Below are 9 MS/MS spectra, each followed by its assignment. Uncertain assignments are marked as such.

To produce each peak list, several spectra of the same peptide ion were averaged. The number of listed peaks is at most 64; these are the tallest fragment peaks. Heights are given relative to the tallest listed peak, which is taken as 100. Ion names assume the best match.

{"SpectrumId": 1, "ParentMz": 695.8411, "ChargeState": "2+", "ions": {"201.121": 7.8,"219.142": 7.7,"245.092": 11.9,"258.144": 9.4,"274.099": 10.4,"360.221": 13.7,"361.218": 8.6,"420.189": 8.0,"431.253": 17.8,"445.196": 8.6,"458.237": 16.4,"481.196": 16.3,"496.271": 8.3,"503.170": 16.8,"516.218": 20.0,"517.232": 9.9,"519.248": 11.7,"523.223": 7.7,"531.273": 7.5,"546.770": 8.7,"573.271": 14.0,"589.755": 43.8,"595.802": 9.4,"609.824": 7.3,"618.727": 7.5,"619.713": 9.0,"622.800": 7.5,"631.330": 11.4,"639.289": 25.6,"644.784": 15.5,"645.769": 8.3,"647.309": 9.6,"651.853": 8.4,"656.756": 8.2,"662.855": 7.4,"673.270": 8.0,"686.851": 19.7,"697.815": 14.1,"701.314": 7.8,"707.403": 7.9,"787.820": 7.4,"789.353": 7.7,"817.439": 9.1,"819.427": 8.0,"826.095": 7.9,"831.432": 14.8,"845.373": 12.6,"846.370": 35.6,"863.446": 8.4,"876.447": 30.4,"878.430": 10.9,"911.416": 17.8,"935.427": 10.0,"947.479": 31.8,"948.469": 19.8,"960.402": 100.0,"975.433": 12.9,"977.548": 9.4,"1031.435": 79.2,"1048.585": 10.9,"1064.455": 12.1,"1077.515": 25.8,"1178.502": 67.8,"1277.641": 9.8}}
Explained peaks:
- 458.24: y3
- 573.27: y4
- 701.31: y5
- 845.37: y7
- 960.40: y8
- 1031.44: y9
- 516.22: y9^2
- 1178.50: y10
- 589.76: y10^2
- 639.29: y11^2
- 360.22: b3
- 431.25: b4
Possible peptides:
1. IVFAN[Deamidated]GSQDPWR [80%]
2. IVFANGSQ[Deamidated]DPWR [15%]

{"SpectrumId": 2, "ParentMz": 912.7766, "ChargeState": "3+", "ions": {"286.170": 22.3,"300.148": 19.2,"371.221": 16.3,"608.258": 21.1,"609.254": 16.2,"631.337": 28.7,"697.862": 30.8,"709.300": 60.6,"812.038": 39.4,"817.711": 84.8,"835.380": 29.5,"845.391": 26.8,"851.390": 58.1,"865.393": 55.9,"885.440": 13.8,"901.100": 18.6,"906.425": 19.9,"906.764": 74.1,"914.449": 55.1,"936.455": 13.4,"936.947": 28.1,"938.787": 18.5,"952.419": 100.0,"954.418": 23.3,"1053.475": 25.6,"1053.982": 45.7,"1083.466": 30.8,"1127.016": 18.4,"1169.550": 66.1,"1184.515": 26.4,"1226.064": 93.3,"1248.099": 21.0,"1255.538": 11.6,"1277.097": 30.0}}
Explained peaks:
- 608.26: y4
- 709.30: y5
- 865.39: y7
- 952.42: y8
- 1083.47: y9
- 1184.52: y10
- 1255.54: y11
- 1053.48: y19^2
- 1127.02: y20^2
- 1226.06: y22^2
- 817.71: y22^3
- 851.39: y23^3
- 286.17: b3
- 631.34: b6
- 697.86: b13^2
- 936.46: b18^2
- 906.76: parent-18^3
- 300.15: internal-TPT
- 609.25: y4 13C
- 936.95: b18^2 13C
- 1053.98: y19^2 13C
Possible peptides:
1. LATPTFGDLN[Deamidated]HLISATMSGVTC[Carbamidomethyl]C[Carbamidomethyl]LR [90%]

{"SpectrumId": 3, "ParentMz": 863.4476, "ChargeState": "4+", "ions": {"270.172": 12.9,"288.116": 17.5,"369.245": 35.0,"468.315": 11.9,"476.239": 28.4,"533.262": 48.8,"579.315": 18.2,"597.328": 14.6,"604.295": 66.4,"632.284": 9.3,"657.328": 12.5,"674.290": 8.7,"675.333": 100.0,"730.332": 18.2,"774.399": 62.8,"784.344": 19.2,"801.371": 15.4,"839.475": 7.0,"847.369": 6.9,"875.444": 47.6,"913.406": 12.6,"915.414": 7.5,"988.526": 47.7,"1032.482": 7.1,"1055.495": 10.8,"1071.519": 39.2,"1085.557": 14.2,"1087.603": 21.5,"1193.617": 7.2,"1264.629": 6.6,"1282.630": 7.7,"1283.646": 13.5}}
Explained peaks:
- 476.24: y4
- 533.26: y5
- 604.30: y6
- 675.33: y7
- 774.40: y8
- 875.44: y9
- 988.53: y10
- 1087.60: y11
- 1085.56: y21^2
- 270.17: b3
- 369.25: b4
- 468.32: b5
- 1071.52: b12
- 657.33: y7-18
- 1264.63: b14-17
- 597.33: internal-PWVLT
Possible peptides:
1. GVLVVC[Carbamidomethyl]AGGNSGPLPSTLSNEAPWVLTVAAGSVDR [90%]

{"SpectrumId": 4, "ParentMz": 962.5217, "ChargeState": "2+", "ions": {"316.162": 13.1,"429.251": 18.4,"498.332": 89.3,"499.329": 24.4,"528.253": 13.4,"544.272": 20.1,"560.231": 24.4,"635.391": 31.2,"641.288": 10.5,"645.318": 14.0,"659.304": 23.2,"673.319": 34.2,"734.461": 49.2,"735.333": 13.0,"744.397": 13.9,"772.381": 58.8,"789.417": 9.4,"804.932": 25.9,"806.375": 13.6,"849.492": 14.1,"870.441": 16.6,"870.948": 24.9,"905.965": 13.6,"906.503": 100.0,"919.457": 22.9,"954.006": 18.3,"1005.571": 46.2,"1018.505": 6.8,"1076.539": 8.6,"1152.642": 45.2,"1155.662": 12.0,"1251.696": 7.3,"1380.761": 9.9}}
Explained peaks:
- 498.33: y4
- 635.39: y5
- 734.46: y6
- 849.49: y7
- 906.50: y8
- 1005.57: y9
- 1152.64: y10
- 1251.70: y11
- 1380.76: y12
- 804.93: y14^2
- 870.44: y15^2
- 905.97: y16^2
- 316.16: b3
- 429.25: b4
- 544.27: b5
- 673.32: b6
- 772.38: b7
- 919.46: b8
- 1018.51: b9
- 645.32: a6
- 744.40: a7
- 954.01: parent-17^2
- 499.33: y4 13C
- 870.95: y15^2 13C
Possible peptides:
1. IAMLDEVFVGDVHPLIR [99%]

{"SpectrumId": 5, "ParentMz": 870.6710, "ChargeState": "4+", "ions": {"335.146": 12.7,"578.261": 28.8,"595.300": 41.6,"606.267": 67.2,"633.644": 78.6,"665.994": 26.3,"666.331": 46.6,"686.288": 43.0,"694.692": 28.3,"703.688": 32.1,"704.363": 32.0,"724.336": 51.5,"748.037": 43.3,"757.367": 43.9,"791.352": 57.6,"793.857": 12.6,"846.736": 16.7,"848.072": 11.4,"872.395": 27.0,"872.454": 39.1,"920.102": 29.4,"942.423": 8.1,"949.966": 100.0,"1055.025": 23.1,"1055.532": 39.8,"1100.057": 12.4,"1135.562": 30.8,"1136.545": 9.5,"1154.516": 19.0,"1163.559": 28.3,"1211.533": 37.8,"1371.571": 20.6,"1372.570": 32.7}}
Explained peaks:
- 335.15: y2
- 595.30: y4
- 724.34: y5
- 942.42: y7
- 1154.52: y9
- 1211.53: y10
- 606.27: y10^2
- 1371.57: y11
- 686.29: y11^2
- 791.35: y13^2
- 949.97: b17^2
- 633.64: b17^3
- 665.99: b18^3
- 1055.03: b19^2
- 703.69: b19^3
- 1163.56: b21^2
- 846.74: b23^3
- 578.26: y4-17
- 704.36: b7-17
- 666.33: b18^3 13C
- 1055.53: b19^2 13C
- 1372.57: y11 13C
Possible peptides:
1. KDHVGAIASFDHHLELQPLC[Carbamidomethyl]GPDAFELFC[Carbamidomethyl]R [90%]

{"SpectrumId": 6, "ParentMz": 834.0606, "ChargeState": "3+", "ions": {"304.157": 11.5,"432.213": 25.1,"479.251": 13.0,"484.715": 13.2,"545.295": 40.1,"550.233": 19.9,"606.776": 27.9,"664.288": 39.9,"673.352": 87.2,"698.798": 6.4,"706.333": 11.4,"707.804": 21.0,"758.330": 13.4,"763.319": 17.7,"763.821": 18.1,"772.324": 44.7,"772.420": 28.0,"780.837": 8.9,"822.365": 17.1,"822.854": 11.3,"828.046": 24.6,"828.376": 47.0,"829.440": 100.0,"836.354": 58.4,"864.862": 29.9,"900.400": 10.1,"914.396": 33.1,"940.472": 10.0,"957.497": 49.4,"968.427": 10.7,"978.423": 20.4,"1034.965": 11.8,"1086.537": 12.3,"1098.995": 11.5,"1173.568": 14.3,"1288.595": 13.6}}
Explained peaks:
- 304.16: y2
- 432.21: y3
- 545.30: y4
- 673.35: y5
- 772.42: y6
- 829.44: y7
- 957.50: y8
- 479.25: y8^2
- 1086.54: y9
- 1173.57: y10
- 1288.60: y11
- 706.33: b7
- 968.43: b9
- 484.72: b9^2
- 550.23: b10^2
- 606.78: b11^2
- 664.29: b12^2
- 707.80: b13^2
- 772.32: b14^2
- 836.35: b15^2
- 864.86: b16^2
- 914.40: b17^2
- 978.42: b18^2
- 1034.97: b19^2
- 1099.00: b20^2
- 940.47: y8-17
- 698.80: b13-18^2
- 763.32: b14-18^2
- 828.05: parent-18^3
- 828.38: parent-17^3
- 763.82: b14-18^2 13C
Possible peptides:
1. GVGHAFHFDMLDSEQGVQLQER [99%]

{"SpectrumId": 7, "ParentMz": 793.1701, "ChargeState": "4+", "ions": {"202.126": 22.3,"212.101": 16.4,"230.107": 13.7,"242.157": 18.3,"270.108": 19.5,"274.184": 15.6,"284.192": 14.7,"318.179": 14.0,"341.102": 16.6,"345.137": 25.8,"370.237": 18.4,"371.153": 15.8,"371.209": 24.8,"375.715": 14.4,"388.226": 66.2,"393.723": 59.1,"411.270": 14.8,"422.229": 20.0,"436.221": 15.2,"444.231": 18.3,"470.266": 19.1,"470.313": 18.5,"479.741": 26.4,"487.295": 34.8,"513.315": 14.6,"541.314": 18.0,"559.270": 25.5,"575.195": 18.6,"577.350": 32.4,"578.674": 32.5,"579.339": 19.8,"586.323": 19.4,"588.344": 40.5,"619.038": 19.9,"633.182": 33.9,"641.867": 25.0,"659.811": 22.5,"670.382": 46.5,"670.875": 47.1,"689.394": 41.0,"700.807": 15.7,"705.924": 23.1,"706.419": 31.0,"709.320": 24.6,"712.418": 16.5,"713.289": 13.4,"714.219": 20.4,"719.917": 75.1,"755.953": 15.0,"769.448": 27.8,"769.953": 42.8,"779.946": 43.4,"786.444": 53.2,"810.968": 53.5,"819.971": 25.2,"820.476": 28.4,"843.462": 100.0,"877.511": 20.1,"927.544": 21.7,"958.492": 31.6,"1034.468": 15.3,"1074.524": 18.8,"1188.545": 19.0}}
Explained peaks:
- 274.18: y2
- 388.23: y3
- 487.30: y4
- 588.34: y5
- 689.39: y6
- 786.44: y7
- 393.72: y7^2
- 843.46: y8
- 422.23: y8^2
- 958.49: y9
- 479.74: y9^2
- 1188.55: y11
- 370.24: b4
- 577.35: b12^2
- 641.87: b13^2
- 670.38: b14^2
- 719.92: b15^2
- 769.45: b16^2
- 819.97: b17^2
- 371.21: y3-17
- 470.27: y4-17
- 700.81: y13-18^2
- 411.27: b9-17^2
- 810.97: b17-18^2
- 270.11: internal-DGP
- 284.19: internal-AVL
- 345.14: internal-GASE
- 371.15: internal-DGPT
- 670.88: b14^2 13C
- 769.95: b16^2 13C
- 820.48: b17^2 13C
Possible peptides:
1. KAVAVLKGASEVEGVVTLTQ[Deamidated]DDDGPTTVNVR [99%]

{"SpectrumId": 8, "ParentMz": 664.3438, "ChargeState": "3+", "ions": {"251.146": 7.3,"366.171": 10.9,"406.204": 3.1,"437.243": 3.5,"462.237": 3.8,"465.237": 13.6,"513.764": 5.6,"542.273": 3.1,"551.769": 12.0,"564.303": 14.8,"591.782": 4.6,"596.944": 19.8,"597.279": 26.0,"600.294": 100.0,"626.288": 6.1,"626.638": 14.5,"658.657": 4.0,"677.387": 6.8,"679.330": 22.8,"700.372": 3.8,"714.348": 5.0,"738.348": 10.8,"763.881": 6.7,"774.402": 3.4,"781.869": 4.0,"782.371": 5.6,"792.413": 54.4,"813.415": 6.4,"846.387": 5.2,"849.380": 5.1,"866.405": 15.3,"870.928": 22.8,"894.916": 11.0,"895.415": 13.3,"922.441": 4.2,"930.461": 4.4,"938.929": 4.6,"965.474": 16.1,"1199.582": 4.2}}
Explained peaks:
- 406.20: y3
- 738.35: y6
- 866.41: y7
- 965.47: y8
- 551.77: y9^2
- 1199.58: y10
- 600.29: y10^2
- 714.35: y12^2
- 763.88: y13^2
- 813.42: y14^2
- 870.93: y15^2
- 626.64: y16^3
- 251.15: b2
- 366.17: b3
- 465.24: b4
- 564.30: b5
- 677.39: b6
- 792.41: b7
- 513.76: b9^2
- 849.38: y7-17
- 591.78: y10-17^2
- 774.40: b7-18
- 437.24: a4
- 658.66: parent-17^3
- 462.24: internal-PHVQ
Possible peptides:
1. IHDVVLDPHVQGFQQMK [99%]

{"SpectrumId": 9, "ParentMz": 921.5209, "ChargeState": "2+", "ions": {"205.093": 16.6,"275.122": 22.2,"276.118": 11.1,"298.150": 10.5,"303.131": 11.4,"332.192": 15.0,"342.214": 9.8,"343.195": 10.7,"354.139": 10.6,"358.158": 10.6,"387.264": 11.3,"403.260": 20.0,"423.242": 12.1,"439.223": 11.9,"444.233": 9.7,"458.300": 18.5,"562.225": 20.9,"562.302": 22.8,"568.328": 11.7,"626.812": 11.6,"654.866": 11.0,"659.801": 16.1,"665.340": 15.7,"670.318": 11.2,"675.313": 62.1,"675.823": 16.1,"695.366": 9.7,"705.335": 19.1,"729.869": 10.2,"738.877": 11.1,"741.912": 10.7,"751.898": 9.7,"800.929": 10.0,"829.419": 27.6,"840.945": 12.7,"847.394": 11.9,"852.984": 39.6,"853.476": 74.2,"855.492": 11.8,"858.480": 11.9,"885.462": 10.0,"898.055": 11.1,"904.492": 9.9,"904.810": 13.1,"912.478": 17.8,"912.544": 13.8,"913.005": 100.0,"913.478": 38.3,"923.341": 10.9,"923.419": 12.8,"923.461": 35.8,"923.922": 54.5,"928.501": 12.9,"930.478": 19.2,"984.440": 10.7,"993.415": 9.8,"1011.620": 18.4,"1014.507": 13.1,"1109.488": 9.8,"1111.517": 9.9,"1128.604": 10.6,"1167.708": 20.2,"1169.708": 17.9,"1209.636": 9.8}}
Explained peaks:
- 387.26: y3
- 458.30: y4
- 912.54: y8
- 1011.62: y9
- 1167.71: y11
- 852.98: y16^2
- 275.12: b2
- 562.23: b5
- 675.31: b6
- 930.48: b9
- 912.48: b9-18
- 913.01: parent-17^2
- 354.14: internal-HES
- 853.48: y16^2 13C
Possible peptides:
1. HHESALGVVNQLVAVLR [99%]

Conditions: Species sampled: Zea mays. Which fragmentation method? CID.